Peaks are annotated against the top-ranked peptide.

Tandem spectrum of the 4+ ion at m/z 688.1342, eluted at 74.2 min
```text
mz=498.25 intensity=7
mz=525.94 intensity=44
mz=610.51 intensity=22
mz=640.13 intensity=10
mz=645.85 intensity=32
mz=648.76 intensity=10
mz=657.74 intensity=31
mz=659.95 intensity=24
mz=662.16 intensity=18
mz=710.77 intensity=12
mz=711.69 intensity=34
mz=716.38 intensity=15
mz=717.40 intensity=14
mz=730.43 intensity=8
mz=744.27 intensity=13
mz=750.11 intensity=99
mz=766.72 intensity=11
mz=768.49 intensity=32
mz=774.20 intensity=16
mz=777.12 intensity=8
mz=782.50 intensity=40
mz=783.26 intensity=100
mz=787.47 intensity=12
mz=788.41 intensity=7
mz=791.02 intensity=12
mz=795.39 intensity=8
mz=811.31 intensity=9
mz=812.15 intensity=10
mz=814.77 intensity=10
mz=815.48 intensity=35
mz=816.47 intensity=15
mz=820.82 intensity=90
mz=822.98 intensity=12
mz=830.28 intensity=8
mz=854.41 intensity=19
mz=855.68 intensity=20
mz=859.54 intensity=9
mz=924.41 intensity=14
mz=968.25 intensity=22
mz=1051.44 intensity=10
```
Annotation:
  498.25 b4
  645.85 y17^3
  711.69 b18^3
  716.38 y7 or b6
  750.11 b19^3
  787.47 a7
  815.48 b7
  816.47 b7 M+1
  855.68 y15^2
  968.25 y17^2
Best candidate: DRLLFAVPKKGRLYESC[+57.0215]VNVLKGS
Probability correct: 90%
PTMs: carbamidomethylation on C17; Formula: C123H205N35O34S; Error: -1.2 ppm; Intensity explained: 32%; Cleavages seen: 5 of 23; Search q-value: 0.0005; Protein's organism: Schizosaccharomyces pombe

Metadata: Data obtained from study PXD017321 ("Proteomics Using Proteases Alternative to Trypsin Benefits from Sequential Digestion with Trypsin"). This sample is of Schizosaccharomyces pombe OY26 origin. Sample conditions: strain: oy26; material: whole cell lysate; extract: in-gel digest with AspN. Proteins were cut into peptides with Asp-N. Mass spectrometer: LTQ Orbitrap Elite. Fragmentation method: CID. Low-resolution MS/MS; allow 0.5 m/z on fragment masses.